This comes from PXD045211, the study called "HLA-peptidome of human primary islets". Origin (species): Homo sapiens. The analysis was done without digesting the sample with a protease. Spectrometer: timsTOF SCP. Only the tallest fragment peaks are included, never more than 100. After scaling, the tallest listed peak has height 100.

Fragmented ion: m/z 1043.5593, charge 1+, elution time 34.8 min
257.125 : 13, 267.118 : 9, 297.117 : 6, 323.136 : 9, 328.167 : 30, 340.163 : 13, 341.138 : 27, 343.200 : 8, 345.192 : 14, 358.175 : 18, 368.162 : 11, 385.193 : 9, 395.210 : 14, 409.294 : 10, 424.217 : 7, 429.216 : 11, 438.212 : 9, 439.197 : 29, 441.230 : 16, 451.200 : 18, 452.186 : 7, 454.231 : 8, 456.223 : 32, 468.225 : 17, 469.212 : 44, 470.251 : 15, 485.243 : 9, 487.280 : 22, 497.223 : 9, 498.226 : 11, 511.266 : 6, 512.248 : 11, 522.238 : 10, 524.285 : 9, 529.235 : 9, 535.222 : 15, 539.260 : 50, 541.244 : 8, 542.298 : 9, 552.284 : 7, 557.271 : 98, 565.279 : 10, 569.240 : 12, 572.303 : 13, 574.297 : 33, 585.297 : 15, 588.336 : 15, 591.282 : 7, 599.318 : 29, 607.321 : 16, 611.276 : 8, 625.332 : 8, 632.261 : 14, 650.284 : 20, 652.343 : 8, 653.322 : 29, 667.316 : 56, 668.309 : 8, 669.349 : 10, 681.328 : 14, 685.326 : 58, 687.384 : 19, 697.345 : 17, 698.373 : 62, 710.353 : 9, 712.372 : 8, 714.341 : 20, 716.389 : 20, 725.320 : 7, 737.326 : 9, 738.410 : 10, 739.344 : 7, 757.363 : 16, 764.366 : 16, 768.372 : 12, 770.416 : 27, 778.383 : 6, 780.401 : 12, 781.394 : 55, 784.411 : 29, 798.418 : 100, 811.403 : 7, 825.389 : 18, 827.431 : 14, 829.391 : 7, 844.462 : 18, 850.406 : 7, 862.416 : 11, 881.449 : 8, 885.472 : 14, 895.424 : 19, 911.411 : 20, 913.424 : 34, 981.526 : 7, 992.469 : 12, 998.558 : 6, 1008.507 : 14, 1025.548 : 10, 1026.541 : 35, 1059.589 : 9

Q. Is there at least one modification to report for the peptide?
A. None.

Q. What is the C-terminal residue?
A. L/I, leucine or isoleucine.

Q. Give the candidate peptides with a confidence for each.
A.
* AQQQTQLNL (0.99)

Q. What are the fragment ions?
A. 487.280 = y4; 588.336 = y5; 716.389 = y6; 844.462 = y7; 328.167 = b3; 456.223 = b4; 557.271 = b5; 685.326 = b6; 798.418 = b7; 470.251 = y4-NH3; 698.373 = y6-H2O; 827.431 = y7-NH3; 438.212 = b4-H2O; 439.197 = b4-NH3; 539.260 = b5-H2O; 667.316 = b6-H2O; 668.309 = b6-NH3; 780.401 = b7-H2O; 781.394 = b7-NH3; 895.424 = b8-NH3; 770.416 = a7; 1025.548 = precursor-H2O; 1026.541 = precursor-NH3; 257.125 = int(QQ); 340.163 = int(QQT-H2O); 343.200 = int(TQL); 358.175 = int(QQT)